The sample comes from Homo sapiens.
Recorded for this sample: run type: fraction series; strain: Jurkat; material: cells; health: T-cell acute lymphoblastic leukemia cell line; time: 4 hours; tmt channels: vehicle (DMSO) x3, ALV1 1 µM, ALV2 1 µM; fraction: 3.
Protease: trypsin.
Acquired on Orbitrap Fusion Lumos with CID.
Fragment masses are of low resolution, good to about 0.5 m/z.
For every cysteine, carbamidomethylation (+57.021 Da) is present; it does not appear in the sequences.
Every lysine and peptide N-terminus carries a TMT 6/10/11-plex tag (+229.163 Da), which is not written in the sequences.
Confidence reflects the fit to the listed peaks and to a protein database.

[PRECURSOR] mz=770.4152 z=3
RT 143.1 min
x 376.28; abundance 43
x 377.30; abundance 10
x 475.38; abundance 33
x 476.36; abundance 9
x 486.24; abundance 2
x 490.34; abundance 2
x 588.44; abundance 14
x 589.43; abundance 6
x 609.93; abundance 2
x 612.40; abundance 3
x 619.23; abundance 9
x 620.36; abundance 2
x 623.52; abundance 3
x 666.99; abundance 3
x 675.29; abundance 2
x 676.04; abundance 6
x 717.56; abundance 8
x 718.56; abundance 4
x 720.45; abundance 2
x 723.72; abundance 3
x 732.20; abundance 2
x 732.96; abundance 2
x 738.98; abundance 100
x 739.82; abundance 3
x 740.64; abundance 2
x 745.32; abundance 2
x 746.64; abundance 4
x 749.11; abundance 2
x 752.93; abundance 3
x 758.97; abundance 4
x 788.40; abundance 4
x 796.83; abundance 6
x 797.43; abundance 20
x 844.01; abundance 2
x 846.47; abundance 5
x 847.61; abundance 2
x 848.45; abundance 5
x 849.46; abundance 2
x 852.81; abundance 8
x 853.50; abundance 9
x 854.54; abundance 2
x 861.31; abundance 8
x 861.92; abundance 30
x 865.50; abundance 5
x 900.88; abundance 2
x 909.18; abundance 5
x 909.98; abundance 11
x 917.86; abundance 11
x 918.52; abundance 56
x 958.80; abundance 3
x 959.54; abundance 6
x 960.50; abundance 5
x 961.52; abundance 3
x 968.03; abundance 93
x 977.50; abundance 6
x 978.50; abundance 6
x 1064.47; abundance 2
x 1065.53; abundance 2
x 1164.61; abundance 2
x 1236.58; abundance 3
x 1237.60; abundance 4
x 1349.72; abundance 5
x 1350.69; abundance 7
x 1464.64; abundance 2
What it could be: {"LFETQESGDLNEELVK": "confident, 99%"}
Mods: only the fixed ones
Molecular formula: C96[13C]8H167N21[15N]2O35
Error: +1.5 ppm
Organism: Homo sapiens
Neutral mass: 2308.224 Da
Order not shown by the fragments: L1-F2, E3-T4, G8-D9, N11-E12
Ion assignments:
x 376.28; abundance 43; annotation y1+
x 377.30; abundance 10; annotation y1+ isotope
x 475.38; abundance 33; annotation y2+
x 476.36; abundance 9; annotation y2+ isotope
x 486.24; abundance 2; annotation unassigned
x 490.34; abundance 2; annotation b2+
x 588.44; abundance 14; annotation y3+
x 589.43; abundance 6; annotation y3+ isotope
x 609.93; abundance 2; annotation unassigned
x 612.40; abundance 3; annotation unassigned
x 619.23; abundance 9; annotation b3+ or b9++
x 620.36; abundance 2; annotation unassigned
x 623.52; abundance 3; annotation y9++
x 666.99; abundance 3; annotation unassigned
x 675.29; abundance 2; annotation b10++
x 676.04; abundance 6; annotation unassigned
x 717.56; abundance 8; annotation y4+
x 718.56; abundance 4; annotation y4+ isotope
x 720.45; abundance 2; annotation b4+
x 723.72; abundance 3; annotation unassigned
x 732.20; abundance 2; annotation unassigned
x 732.96; abundance 2; annotation unassigned
x 738.98; abundance 100; annotation unassigned
x 739.82; abundance 3; annotation unassigned
x 740.64; abundance 2; annotation unassigned
x 745.32; abundance 2; annotation unassigned
x 746.64; abundance 4; annotation unassigned
x 749.11; abundance 2; annotation unassigned
x 752.93; abundance 3; annotation unassigned
x 758.97; abundance 4; annotation unassigned
x 788.40; abundance 4; annotation unassigned
x 796.83; abundance 6; annotation b12++
x 797.43; abundance 20; annotation unassigned
x 844.01; abundance 2; annotation unassigned
x 846.47; abundance 5; annotation unassigned
x 847.61; abundance 2; annotation unassigned
x 848.45; abundance 5; annotation b5+
x 849.46; abundance 2; annotation b5+ isotope
x 852.81; abundance 8; annotation b13-H2O++ or b13-NH3++
x 853.50; abundance 9; annotation unassigned
x 854.54; abundance 2; annotation unassigned
x 861.31; abundance 8; annotation unassigned
x 861.92; abundance 30; annotation unassigned
x 865.50; abundance 5; annotation unassigned
x 900.88; abundance 2; annotation unassigned
x 909.18; abundance 5; annotation unassigned
x 909.98; abundance 11; annotation unassigned
x 917.86; abundance 11; annotation b14++
x 918.52; abundance 56; annotation unassigned
x 958.80; abundance 3; annotation unassigned
x 959.54; abundance 6; annotation b6-H2O+
x 960.50; abundance 5; annotation unassigned
x 961.52; abundance 3; annotation unassigned
x 968.03; abundance 93; annotation unassigned
x 977.50; abundance 6; annotation b6+
x 978.50; abundance 6; annotation unassigned
x 1064.47; abundance 2; annotation b7+
x 1065.53; abundance 2; annotation b7+ isotope
x 1164.61; abundance 2; annotation unassigned
x 1236.58; abundance 3; annotation b9+
x 1237.60; abundance 4; annotation unassigned
x 1349.72; abundance 5; annotation b10+
x 1350.69; abundance 7; annotation unassigned
x 1464.64; abundance 2; annotation unassigned